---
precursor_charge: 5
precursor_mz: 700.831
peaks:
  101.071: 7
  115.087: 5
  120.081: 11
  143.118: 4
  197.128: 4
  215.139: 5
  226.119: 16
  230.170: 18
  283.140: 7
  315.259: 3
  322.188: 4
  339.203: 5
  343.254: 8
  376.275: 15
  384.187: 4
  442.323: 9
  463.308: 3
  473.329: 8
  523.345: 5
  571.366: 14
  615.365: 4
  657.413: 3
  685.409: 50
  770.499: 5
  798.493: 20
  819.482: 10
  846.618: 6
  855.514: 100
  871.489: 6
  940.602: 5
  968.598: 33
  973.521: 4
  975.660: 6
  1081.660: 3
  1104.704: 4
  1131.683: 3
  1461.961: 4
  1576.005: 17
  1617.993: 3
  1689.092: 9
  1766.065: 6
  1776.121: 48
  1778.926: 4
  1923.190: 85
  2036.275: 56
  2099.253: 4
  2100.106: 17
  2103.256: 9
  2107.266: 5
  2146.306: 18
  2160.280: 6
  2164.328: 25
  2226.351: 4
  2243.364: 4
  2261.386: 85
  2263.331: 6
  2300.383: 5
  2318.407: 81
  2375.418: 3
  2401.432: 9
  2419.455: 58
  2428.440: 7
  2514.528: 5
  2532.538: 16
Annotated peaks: y1 +K[+229.1629] at 376.275 | y3 +LK[+229.1629] at 846.618 | y4 +E at 975.660 | y5 +E at 1104.704 | y6 +K[+229.1629] at 1461.961 | y7 +N at 1576.005 | y8 +L at 1689.092 | y9 +S at 1776.121 | y10 +F at 1923.190 | y11 +L at 2036.275 | y12 +Q at 2164.328 | y13 +P at 2261.386 | y14 +G at 2318.407 | y15 +T at 2419.455 | y16 +L at 2532.538 | b1 +[+229.1629]-I at 343.254 | b2 +V at 442.323 | b3 +E at 571.366 | b4 +N at 685.409 | b5 +L at 798.493 | b6 +G at 855.514 | b7 +I at 968.598 | y12-H2O at 2146.306 | y13-H2O at 2243.364 | y14-H2O at 2300.383 | y15-H2O at 2401.432 | y16-H2O at 2514.528 | a1 at 315.259 | a4 at 657.413 | a5 at 770.499 | a7 at 940.602 | int(LT-H2O) at 197.128 | int(LT) at 215.139 | int(PQ) at 226.119 | int(GPQ) at 283.140 | int(PQL) at 339.203 | int(TGPQ) at 384.187 | immonium Q at 101.071 | immonium F at 120.081 | intact tag at 230.170
Best match: [+229.1629]-IVENLGILTGPQLFSLNK[+229.1629]EELK[+229.1629]K[+229.1629] (99%)
Mods: a TMT 6/10/11-plex tag on the N-terminus, a TMT 6/10/11-plex tag on K18, a TMT 6/10/11-plex tag on K22 and a TMT 6/10/11-plex tag on K23 | Formula: C150[13C]16H279N33[15N]4O43 | Theoretical neutral mass: 3499.1201 Da | Share of listed intensity explained: 87% | Bonds covered: 21 of 22 | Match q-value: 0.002

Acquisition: The sample comes from Homo sapiens. Recorded for this sample: material: esophageal biopsy; multiplexed: Barrett's esophagus, paired adjacent normal and non-Barrett's control biopsies. Peptides were produced with trypsin as the protease. MS/MS acquired on Q Exactive HF-X. Peaks come from MaxQuant's processed lists, in which most multiply charged fragments are given as 1+.